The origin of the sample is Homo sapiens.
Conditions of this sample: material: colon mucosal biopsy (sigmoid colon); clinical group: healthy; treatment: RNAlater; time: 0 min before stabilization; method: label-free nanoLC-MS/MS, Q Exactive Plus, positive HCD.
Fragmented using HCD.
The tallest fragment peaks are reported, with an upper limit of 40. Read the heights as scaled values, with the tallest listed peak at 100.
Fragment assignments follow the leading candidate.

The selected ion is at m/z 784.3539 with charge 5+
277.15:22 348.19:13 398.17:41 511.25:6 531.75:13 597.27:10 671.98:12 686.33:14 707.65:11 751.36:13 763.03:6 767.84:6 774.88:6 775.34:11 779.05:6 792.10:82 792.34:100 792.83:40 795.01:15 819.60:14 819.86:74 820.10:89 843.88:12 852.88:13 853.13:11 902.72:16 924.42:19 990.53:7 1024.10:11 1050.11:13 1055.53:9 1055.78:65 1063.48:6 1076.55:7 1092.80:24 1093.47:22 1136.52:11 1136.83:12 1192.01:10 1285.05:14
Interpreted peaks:
- 531.75: y8++
- 767.84: y12++
- 1063.48: y17++
- 1192.01: y19++
- 795.01: y19+++
- 1285.05: y21++
- 902.72: y22+++
- 1055.78: y26+++
- 398.17: b3
- 511.25: b4
- 348.19: AYL internal
- 597.27: PSQFH internal
Likeliest peptide: YAYLLQPSQFHGEPC[Carbamidomethyl]NFSDKEVEDC[Carbamidomethyl]VTNRPC[Carbamidomethyl]R picked at isotope +1 0.75; YAYLLQ[Deamidated]PSQFHGEPC[Carbamidomethyl]NFSDKEVEDC[Carbamidomethyl]VTNRPC[Carbamidomethyl]R 0.10; YAYLLQPSQ[Deamidated]FHGEPC[Carbamidomethyl]NFSDKEVEDC[Carbamidomethyl]VTNRPC[Carbamidomethyl]R 0.05